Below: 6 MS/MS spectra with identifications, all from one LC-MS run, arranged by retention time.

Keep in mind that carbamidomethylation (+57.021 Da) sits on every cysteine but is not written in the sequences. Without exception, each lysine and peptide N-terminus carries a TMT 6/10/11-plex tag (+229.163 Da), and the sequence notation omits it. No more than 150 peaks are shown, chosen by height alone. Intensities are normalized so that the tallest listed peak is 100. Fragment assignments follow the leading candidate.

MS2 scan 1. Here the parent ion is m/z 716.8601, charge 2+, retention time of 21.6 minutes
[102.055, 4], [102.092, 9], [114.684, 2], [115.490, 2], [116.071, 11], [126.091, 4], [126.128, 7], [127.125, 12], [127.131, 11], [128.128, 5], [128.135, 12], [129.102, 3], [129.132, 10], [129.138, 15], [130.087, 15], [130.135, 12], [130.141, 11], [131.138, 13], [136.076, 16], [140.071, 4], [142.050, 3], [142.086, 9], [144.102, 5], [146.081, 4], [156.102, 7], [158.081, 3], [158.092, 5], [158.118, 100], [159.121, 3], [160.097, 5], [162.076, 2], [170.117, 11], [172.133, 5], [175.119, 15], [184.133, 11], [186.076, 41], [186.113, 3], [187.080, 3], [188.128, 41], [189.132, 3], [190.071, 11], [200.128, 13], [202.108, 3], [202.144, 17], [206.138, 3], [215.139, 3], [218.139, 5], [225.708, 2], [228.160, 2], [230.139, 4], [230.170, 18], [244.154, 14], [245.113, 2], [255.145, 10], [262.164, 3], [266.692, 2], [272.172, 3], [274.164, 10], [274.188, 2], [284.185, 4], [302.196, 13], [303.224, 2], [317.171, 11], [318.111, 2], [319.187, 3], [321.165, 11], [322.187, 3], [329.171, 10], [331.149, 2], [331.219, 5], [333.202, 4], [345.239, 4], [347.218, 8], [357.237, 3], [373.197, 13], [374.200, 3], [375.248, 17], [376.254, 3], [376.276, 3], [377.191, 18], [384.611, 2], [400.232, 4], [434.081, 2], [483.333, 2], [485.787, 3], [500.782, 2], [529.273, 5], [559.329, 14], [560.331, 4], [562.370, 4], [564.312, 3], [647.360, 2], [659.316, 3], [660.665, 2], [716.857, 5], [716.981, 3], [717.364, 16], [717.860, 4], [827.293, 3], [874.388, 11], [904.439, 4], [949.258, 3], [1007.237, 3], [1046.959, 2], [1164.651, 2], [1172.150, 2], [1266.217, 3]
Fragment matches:
y1 175.119
y2 272.172
y3 400.232
y4 529.273
y7 874.388
b1 331.219
b3 559.329
b6 904.439
y1-17 158.092
y2-17 255.145
a1 303.224
precursor(2+) 716.857
immonium E 102.055
whole tag 230.170
reporter ion 126.128
reporter ion 127.125
reporter ion 127.131
reporter ion 128.128
reporter ion 128.135
reporter ion 129.132
reporter ion 129.138
reporter ion 130.135
reporter ion 130.141
reporter ion 131.138
b3 M+1 560.331
Hits:
- TLDSEEEQPR (0.90)
Error: +0.8 ppm

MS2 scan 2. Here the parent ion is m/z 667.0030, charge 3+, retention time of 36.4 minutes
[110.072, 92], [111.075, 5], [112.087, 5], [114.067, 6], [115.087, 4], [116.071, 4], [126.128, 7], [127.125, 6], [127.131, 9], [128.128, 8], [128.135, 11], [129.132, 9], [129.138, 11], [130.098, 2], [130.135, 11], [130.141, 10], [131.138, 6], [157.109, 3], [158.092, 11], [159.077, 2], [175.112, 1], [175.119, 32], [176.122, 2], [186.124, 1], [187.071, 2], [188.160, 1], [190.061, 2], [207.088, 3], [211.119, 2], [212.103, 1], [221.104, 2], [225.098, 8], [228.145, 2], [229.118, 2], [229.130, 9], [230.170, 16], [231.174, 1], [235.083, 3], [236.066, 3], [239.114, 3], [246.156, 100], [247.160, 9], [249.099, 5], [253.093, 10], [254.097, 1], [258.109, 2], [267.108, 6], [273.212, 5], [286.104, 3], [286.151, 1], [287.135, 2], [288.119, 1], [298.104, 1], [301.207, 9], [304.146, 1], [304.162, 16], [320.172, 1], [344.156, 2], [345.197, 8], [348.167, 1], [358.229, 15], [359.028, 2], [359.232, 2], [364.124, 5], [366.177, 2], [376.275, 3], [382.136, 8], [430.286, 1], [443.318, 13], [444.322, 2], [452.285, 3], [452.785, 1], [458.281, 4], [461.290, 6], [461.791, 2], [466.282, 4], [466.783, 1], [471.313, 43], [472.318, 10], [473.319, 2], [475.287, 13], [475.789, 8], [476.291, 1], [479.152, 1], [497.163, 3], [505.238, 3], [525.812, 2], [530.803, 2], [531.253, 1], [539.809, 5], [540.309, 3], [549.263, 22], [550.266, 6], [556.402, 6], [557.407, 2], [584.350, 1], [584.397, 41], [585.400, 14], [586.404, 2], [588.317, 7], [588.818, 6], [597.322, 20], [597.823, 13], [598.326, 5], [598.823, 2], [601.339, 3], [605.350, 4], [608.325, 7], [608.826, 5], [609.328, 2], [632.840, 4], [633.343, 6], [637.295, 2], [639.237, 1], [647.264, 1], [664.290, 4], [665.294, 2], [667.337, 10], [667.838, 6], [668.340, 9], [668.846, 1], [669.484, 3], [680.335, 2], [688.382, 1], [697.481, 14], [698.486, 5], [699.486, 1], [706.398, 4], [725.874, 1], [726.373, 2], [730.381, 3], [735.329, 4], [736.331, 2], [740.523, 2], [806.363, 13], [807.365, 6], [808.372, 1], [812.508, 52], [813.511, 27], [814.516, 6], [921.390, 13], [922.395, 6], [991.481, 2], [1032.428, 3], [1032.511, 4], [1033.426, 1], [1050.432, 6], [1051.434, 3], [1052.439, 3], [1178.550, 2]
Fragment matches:
y1 175.119
y2 246.156
y5 549.263
y6 664.290
y7 735.329
y8 806.363
y9 921.390
y10 1050.432
b1 301.207
b2 358.229
b3 471.313
b4 584.397
b5 697.481
b6 812.508
b7(2+) 475.287
b8(2+) 539.809
b9(2+) 597.322
b10(2+) 632.840
b12(2+) 725.874
y1-18 157.109
y1-17 158.092
y2-18 228.145
y2-17 229.130
y3-17 344.156
y5-18 531.253
y6-17 647.264
y10-18 1032.428
b7-18(2+) 466.282
b8-18(2+) 530.803
b9-18(2+) 588.317
a1 273.212
a3 443.318
a4 556.402
a5 669.484
internal-DA-28 159.077
internal-DA 187.071
internal-DH-28 225.098
internal-LD 229.118
internal-HE-28 239.114
internal-HE-18 249.099
internal-DH 253.093
internal-DAA 258.109
internal-HE 267.108
internal-ADT 288.119
internal-DHE-18 364.124
internal-LDH 366.177
internal-DHE 382.136
internal-DHED 497.163
immonium H 110.072
immonium R-17 112.087
whole tag 230.170
reporter ion 126.128
reporter ion 127.125
reporter ion 127.131
reporter ion 128.128
reporter ion 128.135
reporter ion 129.132
reporter ion 129.138
reporter ion 130.135
reporter ion 130.141
reporter ion 131.138
immonium H M+1 111.075
y1 M+1 176.122
whole tag M+1 231.174
y2 M+1 247.160
internal-DH M+1 254.097
b2 M+1 359.232
a3 M+1 444.322
b7-18(2+) M+1 466.783
b3 M+1 472.318
b3 M+2 473.319
b7(2+) M+1 475.789
b7(2+) M+2 476.291
b8(2+) M+1 540.309
y5 M+1 550.266
a4 M+1 557.407
b4 M+1 585.400
b4 M+2 586.404
b9-18(2+) M+1 588.818
b9(2+) M+1 597.823
b9(2+) M+2 598.326
b9(2+) M+3 598.823
b10(2+) M+1 633.343
y6 M+1 665.294
b5 M+1 698.486
b5 M+2 699.486
y7 M+1 736.331
y8 M+1 807.365
y8 M+2 808.372
b6 M+1 813.511
b6 M+2 814.516
y9 M+1 922.395
y10-18 M+1 1033.426
y10 M+1 1051.434
y10 M+2 1052.439
Hits:
- AGLLLDHEDAADTSDAR (0.99)
Error: +0.7 ppm

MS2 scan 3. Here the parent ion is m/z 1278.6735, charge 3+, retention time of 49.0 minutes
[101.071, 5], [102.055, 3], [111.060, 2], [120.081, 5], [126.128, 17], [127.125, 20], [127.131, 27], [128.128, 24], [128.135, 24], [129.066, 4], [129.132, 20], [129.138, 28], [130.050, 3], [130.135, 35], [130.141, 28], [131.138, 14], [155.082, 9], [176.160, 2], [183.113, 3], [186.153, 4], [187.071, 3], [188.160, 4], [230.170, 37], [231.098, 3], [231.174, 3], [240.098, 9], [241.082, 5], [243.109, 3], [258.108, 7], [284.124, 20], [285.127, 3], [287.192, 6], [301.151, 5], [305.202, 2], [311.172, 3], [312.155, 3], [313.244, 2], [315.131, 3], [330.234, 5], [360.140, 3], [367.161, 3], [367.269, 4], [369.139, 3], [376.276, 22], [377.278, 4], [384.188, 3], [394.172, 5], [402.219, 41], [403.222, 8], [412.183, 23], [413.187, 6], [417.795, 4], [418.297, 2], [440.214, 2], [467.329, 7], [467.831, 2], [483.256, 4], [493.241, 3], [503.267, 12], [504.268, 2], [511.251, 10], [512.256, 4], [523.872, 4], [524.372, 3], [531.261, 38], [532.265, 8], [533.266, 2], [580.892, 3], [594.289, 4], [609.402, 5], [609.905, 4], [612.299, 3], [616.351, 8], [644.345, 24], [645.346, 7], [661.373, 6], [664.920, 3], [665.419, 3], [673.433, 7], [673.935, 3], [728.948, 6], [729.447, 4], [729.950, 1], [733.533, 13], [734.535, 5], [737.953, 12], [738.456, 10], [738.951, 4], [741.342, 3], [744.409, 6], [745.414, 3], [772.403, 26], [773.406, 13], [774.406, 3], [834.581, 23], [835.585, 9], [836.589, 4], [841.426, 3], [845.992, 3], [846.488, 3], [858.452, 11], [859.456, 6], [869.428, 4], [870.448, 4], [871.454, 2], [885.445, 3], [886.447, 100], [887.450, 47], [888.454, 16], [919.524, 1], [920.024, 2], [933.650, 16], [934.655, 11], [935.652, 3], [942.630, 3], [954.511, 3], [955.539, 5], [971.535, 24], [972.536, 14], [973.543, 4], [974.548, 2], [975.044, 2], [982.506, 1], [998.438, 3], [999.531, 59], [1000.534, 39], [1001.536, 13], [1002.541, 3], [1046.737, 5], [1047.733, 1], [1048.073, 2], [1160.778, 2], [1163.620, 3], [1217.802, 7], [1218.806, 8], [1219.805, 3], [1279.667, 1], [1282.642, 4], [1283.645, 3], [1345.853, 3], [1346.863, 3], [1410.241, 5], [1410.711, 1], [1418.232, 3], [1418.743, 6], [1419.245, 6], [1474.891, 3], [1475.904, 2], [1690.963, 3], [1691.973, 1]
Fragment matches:
y1 376.276
y2 733.533
y2(2+) 367.269
y3 834.581
y3(2+) 417.795
y4 933.650
y4(2+) 467.329
y5 1046.737
y5(2+) 523.872
y6 1160.778
y6(2+) 580.892
y7 1217.802
y7(2+) 609.402
y8 1345.853
y8(2+) 673.433
y9 1474.891
y9(2+) 737.953
y11 1690.963
y11(2+) 845.992
y12(2+) 919.524
y21(2+) 1418.232
b1 287.192
b2 402.219
b3 531.261
b4 644.345
b5 772.403
b6 886.447
b7 999.531
b10 1282.642
b11 1410.711
y8-17(2+) 664.920
y9-18(2+) 728.948
b6-17 869.428
b7-17 982.506
a3 503.267
a4 616.351
a5 744.409
a6 858.452
a7 971.535
internal-PG 155.082
internal-GE 187.071
internal-TE 231.098
internal-EQ-18 240.098
internal-QN 243.109
internal-EQ 258.108
internal-PGE 284.124
internal-GEQ 315.131
internal-TEE 360.140
internal-PGEQ 412.183
internal-PGEQV 511.251
internal-PGEQVT 612.299
immonium Q 101.071
immonium E 102.055
immonium F 120.081
whole tag 230.170
reporter ion 126.128
reporter ion 127.125
reporter ion 127.131
reporter ion 128.128
reporter ion 128.135
reporter ion 129.132
reporter ion 129.138
reporter ion 130.135
reporter ion 130.141
reporter ion 131.138
whole tag M+1 231.174
internal-PGE M+1 285.127
y1 M+1 377.278
b2 M+1 403.222
internal-PGEQ M+1 413.187
y3(2+) M+1 418.297
y4(2+) M+1 467.831
a3 M+1 504.268
internal-PGEQV M+1 512.256
y5(2+) M+1 524.372
b3 M+1 532.265
b3 M+2 533.266
y7(2+) M+1 609.905
b4 M+1 645.346
y8-17(2+) M+1 665.419
y8(2+) M+1 673.935
y9-18(2+) M+1 729.447
y9-18(2+) M+2 729.950
y2 M+1 734.535
y9(2+) M+1 738.456
y9(2+) M+2 738.951
a5 M+1 745.414
b5 M+1 773.406
b5 M+2 774.406
y3 M+1 835.585
y3 M+2 836.589
y11(2+) M+1 846.488
a6 M+1 859.456
b6 M+1 887.450
b6 M+2 888.454
y12(2+) M+1 920.024
y4 M+1 934.655
y4 M+2 935.652
a7 M+1 972.536
a7 M+2 973.543
a7 M+3 974.548
b7 M+1 1000.534
b7 M+2 1001.536
b7 M+3 1002.541
y5 M+1 1047.733
y7 M+1 1218.806
y7 M+2 1219.805
b10 M+1 1283.645
y8 M+1 1346.863
y21(2+) M+1 1418.743
y21(2+) M+2 1419.245
y9 M+1 1475.904
y11 M+1 1691.973
Hits:
- GDELQNIPGEQVTEEQFTDEQGNIVTKK (0.99)
Error: +1.2 ppm

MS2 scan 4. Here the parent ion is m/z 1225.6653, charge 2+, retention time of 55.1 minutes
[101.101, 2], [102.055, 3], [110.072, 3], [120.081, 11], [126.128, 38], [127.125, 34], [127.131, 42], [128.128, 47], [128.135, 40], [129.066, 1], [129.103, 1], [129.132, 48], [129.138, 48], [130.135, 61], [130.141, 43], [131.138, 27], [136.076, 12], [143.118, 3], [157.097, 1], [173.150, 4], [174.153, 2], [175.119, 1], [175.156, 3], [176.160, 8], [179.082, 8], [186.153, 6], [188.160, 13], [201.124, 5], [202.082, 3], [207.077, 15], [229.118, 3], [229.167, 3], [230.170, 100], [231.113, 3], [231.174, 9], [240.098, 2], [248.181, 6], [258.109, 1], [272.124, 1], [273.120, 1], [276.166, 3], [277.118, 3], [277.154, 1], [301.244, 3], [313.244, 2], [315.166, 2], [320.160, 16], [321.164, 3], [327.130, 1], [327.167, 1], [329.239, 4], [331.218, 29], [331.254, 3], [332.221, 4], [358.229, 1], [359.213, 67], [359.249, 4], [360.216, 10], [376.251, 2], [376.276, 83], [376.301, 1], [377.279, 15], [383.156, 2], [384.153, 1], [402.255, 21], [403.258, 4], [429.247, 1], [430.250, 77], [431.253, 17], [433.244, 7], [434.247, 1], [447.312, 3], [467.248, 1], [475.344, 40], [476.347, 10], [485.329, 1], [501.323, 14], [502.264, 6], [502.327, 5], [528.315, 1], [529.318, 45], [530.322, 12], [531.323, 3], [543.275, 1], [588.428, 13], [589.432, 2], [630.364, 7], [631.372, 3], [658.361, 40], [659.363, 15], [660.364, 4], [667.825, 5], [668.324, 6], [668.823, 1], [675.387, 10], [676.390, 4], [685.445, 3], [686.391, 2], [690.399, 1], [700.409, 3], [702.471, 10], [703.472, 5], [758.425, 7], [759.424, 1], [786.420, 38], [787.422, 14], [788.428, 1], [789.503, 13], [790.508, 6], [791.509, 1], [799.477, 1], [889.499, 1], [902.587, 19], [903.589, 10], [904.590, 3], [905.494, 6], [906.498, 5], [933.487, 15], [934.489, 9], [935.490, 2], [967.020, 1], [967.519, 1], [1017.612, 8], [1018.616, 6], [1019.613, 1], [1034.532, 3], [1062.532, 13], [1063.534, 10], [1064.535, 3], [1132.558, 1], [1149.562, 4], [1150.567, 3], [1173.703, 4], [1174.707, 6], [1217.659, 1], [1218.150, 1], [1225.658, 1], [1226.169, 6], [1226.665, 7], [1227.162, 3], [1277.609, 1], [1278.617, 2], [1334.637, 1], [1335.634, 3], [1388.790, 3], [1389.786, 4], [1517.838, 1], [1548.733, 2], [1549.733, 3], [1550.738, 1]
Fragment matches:
y1 376.276
y2 475.344
y3 588.428
y4 702.471
y5 789.503
y6 902.587
y7 1017.612
y9 1173.703
y11 1388.790
y12 1517.838
b1 359.213
b2 430.250
b3 529.318
b4 658.361
b5 786.420
b6 933.487
b7 1062.532
b8 1149.562
b10 1334.637
b12 1548.733
y1-17 359.249
y4-17 685.445
y11-17(2+) 686.391
a1 331.218
a2 402.255
a3 501.323
a4 630.364
a5 758.425
a6 905.494
a7 1034.532
precursor(2+) 1225.658
internal-GV-28 129.103
internal-GV 157.097
internal-LS 201.124
internal-SN 202.082
internal-VE 229.118
internal-EQ-18 240.098
internal-EQ 258.109
internal-GVD 272.124
internal-SQG 273.120
internal-FE 277.118
internal-LSN 315.166
immonium E 102.055
immonium F 120.081
whole tag 230.170
reporter ion 126.128
reporter ion 127.125
reporter ion 127.131
reporter ion 128.128
reporter ion 128.135
reporter ion 129.132
reporter ion 129.138
reporter ion 130.135
reporter ion 130.141
reporter ion 131.138
whole tag M+1 231.174
a1 M+1 332.221
b1 M+1 360.216
y1 M+1 377.279
a2 M+1 403.258
b2 M+1 431.253
y2 M+1 476.347
a3 M+1 502.327
b3 M+1 530.322
b3 M+2 531.323
y3 M+1 589.432
a4 M+1 631.372
b4 M+1 659.363
b4 M+2 660.364
y4 M+1 703.472
a5 M+1 759.424
b5 M+1 787.422
b5 M+2 788.428
y5 M+1 790.508
y5 M+2 791.509
y6 M+1 903.589
y6 M+2 904.590
a6 M+1 906.498
b6 M+1 934.489
b6 M+2 935.490
y7 M+1 1018.616
y7 M+2 1019.613
b7 M+1 1063.534
b7 M+2 1064.535
b8 M+1 1150.567
y9 M+1 1174.707
y11 M+1 1389.786
b12 M+1 1549.733
b12 M+2 1550.738
Hits:
- EAVEQFESQGVDLSNIVK (0.99)
Error: +2.2 ppm

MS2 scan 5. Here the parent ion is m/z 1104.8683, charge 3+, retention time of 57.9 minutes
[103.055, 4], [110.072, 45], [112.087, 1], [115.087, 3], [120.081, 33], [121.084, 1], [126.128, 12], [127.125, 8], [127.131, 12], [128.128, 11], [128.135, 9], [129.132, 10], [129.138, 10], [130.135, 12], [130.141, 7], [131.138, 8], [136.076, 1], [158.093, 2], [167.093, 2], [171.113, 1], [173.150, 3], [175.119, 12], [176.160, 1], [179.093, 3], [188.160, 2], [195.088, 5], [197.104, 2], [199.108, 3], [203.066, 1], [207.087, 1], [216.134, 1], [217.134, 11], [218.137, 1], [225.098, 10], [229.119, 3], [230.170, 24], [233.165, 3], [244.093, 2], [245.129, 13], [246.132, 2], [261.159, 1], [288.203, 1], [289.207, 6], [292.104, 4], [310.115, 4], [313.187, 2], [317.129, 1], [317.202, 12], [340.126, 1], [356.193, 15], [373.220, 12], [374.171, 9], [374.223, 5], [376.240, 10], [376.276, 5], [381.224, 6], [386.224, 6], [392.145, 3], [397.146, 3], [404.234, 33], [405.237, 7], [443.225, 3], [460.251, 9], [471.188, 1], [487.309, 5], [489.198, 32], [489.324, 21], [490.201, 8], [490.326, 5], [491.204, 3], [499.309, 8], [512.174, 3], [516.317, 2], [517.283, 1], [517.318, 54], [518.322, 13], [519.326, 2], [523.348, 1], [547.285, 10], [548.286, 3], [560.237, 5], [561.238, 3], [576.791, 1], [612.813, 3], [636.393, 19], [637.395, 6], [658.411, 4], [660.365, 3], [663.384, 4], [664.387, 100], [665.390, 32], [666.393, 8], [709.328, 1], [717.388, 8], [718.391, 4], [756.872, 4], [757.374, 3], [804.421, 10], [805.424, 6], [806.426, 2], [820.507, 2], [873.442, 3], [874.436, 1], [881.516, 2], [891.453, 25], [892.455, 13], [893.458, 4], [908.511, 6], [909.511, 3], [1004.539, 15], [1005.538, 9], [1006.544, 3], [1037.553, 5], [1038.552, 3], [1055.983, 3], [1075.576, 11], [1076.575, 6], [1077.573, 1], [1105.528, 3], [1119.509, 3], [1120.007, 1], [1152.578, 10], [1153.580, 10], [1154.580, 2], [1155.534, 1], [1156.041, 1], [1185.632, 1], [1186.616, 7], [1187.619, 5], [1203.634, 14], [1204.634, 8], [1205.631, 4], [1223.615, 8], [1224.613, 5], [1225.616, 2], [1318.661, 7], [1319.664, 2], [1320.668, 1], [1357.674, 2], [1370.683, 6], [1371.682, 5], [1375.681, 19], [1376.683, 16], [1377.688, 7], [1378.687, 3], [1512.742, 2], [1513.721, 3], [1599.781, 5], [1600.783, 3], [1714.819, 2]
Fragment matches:
y1 175.119
y3 373.220
y4 460.251
y5 547.285
y6 660.365
y7 717.388
y8 804.421
y9 891.453
y10 1004.539
y11 1075.576
y12 1203.634
y13 1318.661
y14 1375.681
y15 1512.742
y15(2+) 756.872
y16 1599.781
b1 317.202
b2 404.234
b3 517.318
b4 664.387
b6 908.511
b7 1037.553
b8 1152.578
b9 1223.615
b10 1370.683
b18(2+) 1119.509
y1-17 158.093
y3-17 356.193
y4-17 443.225
y9-18 873.442
y12-18 1185.632
y12-17 1186.616
y14-18 1357.674
b2-18 386.224
b3-18 499.309
a1 289.207
a2 376.240
a3 489.324
a4 636.393
internal-HG-28 167.093
internal-GL 171.113
internal-HG 195.088
internal-SH-28 197.104
internal-PT 199.108
internal-DS 203.066
internal-SH-18 207.087
internal-FP-28 217.134
internal-SH 225.098
internal-LD 229.119
internal-LF-28 233.165
internal-DQ 244.093
internal-FP 245.129
internal-LF 261.159
internal-HGD 310.115
internal-QAL 313.187
internal-DSH 340.126
internal-PFE 374.171
internal-FED 392.145
internal-DSHG 397.146
internal-PFED 489.198
internal-PFEDA 560.237
immonium H 110.072
immonium R-17 112.087
immonium F 120.081
whole tag 230.170
reporter ion 126.128
reporter ion 127.125
reporter ion 127.131
reporter ion 128.128
reporter ion 128.135
reporter ion 129.132
reporter ion 129.138
reporter ion 130.135
reporter ion 130.141
reporter ion 131.138
immonium F M+1 121.084
internal-FP-28 M+1 218.137
internal-FP M+1 246.132
y3 M+1 374.223
b2 M+1 405.237
internal-PFED M+1 490.201
a3 M+1 490.326
internal-PFED M+2 491.204
b3 M+1 518.322
b3 M+2 519.326
y5 M+1 548.286
internal-PFEDA M+1 561.238
a4 M+1 637.395
b4 M+1 665.390
b4 M+2 666.393
y7 M+1 718.391
y15(2+) M+1 757.374
y8 M+1 805.424
y8 M+2 806.426
y9 M+1 892.455
y9 M+2 893.458
b6 M+1 909.511
y10 M+1 1005.538
y10 M+2 1006.544
b7 M+1 1038.552
y11 M+1 1076.575
y11 M+2 1077.573
b18(2+) M+1 1120.007
b8 M+1 1153.580
b8 M+2 1154.580
y12-17 M+1 1187.619
y12 M+1 1204.634
y12 M+2 1205.631
b9 M+1 1224.613
b9 M+2 1225.616
y13 M+1 1319.664
y13 M+2 1320.668
b10 M+1 1371.682
y14 M+1 1376.683
y14 M+2 1377.688
y14 M+3 1378.687
y16 M+1 1600.783
Hits:
- SSLFPFEDAFLDDSHGDQALSSGLSSPTR (0.99)
Error: +1.4 ppm

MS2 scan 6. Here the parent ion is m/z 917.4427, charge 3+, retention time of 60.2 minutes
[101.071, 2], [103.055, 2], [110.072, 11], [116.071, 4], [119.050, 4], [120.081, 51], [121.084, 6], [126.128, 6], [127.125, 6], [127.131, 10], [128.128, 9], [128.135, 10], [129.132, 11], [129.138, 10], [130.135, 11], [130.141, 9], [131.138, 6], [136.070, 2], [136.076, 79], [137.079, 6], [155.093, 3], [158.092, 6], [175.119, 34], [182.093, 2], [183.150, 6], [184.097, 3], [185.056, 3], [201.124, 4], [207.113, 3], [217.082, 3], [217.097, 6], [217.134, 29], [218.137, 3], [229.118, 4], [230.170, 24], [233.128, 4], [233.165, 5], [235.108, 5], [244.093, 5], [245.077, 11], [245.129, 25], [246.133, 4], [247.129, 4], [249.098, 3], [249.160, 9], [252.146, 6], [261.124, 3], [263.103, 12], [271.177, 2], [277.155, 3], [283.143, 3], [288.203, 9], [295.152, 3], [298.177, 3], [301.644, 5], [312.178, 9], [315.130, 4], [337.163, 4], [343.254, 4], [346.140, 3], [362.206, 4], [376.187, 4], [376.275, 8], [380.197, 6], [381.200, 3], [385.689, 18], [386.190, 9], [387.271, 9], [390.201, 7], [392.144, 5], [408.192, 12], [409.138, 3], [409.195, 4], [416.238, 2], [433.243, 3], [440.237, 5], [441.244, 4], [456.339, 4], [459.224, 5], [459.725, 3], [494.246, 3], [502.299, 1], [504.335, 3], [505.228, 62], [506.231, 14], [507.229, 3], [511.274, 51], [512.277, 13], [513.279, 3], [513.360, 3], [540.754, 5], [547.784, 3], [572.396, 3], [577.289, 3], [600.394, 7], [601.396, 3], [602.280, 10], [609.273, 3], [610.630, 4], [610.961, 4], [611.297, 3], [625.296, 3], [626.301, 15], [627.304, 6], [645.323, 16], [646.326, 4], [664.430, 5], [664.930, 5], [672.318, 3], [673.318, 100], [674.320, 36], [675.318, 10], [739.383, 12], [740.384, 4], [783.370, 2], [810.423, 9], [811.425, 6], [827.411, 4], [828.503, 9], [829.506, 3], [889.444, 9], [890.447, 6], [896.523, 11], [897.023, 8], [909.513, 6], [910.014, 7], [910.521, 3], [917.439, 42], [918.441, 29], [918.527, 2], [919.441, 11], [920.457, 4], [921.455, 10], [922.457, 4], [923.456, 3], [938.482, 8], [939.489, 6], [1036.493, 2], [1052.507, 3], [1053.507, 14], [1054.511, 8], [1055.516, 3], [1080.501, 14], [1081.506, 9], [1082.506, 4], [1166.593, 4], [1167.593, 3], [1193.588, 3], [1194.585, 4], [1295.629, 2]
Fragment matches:
y1 175.119
y2 312.178
y3 440.237
y4 511.274
y5 626.301
y6 739.383
y7 810.423
y8 938.482
y9 1053.507
y10 1166.593
y11 1295.629
b1 390.201
b2 505.228
b3 602.280
b4 673.318
b7 1080.501
b8 1193.588
y1-17 158.092
y2-17 295.152
y4-17 494.246
y5-17 609.273
y8-17 921.455
a1 362.206
a4 645.323
a7 1052.507
precursor(3+) 917.439
internal-ID-28 201.124
internal-DE-28 217.082
internal-PF-28 217.134
internal-ID 229.118
internal-FD-28 235.108
internal-DQ 244.093
internal-DE 245.077
internal-PF 245.129
internal-YL-28 249.160
internal-FD 263.103
internal-YL 277.155
internal-DQA 315.130
internal-AQH 337.163
internal-LFD 376.187
internal-FDE 392.144
internal-PFY 408.192
internal-PFYLFD 783.370
immonium Q 101.071
immonium H 110.072
immonium F 120.081
immonium Y 136.076
whole tag 230.170
reporter ion 126.128
reporter ion 127.125
reporter ion 127.131
reporter ion 128.128
reporter ion 128.135
reporter ion 129.132
reporter ion 129.138
reporter ion 130.135
reporter ion 130.141
reporter ion 131.138
immonium F M+1 121.084
immonium Y M+1 137.079
internal-PF-28 M+1 218.137
internal-PF M+1 246.133
internal-PFY M+1 409.195
b2 M+1 506.231
b2 M+2 507.229
y4 M+1 512.277
y4 M+2 513.279
y5 M+1 627.304
a4 M+1 646.326
b4 M+1 674.320
b4 M+2 675.318
y6 M+1 740.384
y7 M+1 811.425
y8-17 M+1 922.457
y8-17 M+2 923.456
y8 M+1 939.489
y9 M+1 1054.511
y9 M+2 1055.516
b7 M+1 1081.506
b7 M+2 1082.506
y10 M+1 1167.593
b8 M+1 1194.585
Hits:
- CDPAPFYLFDEIDQALDAQHR (0.99)
Error: +1.9 ppm

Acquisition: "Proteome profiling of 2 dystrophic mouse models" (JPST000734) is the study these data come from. The biological material was derived from Mus musculus. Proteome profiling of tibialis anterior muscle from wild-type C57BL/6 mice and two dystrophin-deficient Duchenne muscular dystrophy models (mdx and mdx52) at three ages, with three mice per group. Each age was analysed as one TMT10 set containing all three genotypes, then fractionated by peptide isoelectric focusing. The enzyme used for digestion was trypsin. MS instrument: Q Exactive | fragmentation: HCD.